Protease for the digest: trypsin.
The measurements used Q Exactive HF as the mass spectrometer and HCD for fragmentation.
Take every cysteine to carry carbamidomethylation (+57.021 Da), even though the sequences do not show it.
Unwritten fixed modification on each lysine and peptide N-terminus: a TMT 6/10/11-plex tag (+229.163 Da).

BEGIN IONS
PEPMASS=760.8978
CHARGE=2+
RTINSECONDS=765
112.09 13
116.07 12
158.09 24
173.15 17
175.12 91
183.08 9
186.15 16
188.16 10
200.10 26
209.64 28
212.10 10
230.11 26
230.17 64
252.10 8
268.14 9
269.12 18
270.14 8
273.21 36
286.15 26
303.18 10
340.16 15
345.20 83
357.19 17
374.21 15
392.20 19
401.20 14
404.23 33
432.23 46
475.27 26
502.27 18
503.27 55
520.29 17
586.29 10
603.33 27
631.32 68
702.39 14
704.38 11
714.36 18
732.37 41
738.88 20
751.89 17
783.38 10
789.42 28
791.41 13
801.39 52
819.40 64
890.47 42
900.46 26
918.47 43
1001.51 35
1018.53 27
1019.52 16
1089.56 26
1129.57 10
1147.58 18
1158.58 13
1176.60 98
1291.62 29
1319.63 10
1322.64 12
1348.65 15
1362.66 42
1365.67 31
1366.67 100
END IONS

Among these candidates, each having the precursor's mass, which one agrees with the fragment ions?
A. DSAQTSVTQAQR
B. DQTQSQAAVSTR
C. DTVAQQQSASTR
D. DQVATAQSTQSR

A. A count of matched b and y ions gives 20 for A, 4 for B, 4 for C and 3 for D.

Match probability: 0.99
Assigned peaks: 112.09 = Imm-R-NH3 | 158.09 = y1-NH3 | 175.12 = y1 | 200.10 = internal-AQ | 212.10 = internal-QT-H2O | 230.11 = internal-QT | 230.17 = intact tag | 286.15 = y2-NH3 | 303.18 = y2 | 345.20 = b1 | 357.19 = y3-NH3 | 374.21 = y3 | 404.23 = a2 | 432.23 = b2 | 475.27 = a3 | 502.27 = y4 | 503.27 = b3 | 586.29 = y5-NH3 | 603.33 = y5 | 631.32 = b4 | 702.39 = y6 | 704.38 = a5 | 714.36 = b5-H2O | 732.37 = b5 | 751.89 = prec-H2O^2 | 789.42 = y7 | 791.41 = a6 | 801.39 = b6-H2O | 819.40 = b6 | 890.47 = y8 | 900.46 = b7-H2O | 918.47 = b7 | 1001.51 = b8-H2O | 1018.53 = y9 | 1019.52 = b8 | 1089.56 = y10 | 1129.57 = b9-H2O | 1147.58 = b9 | 1158.58 = y11-H2O | 1176.60 = y11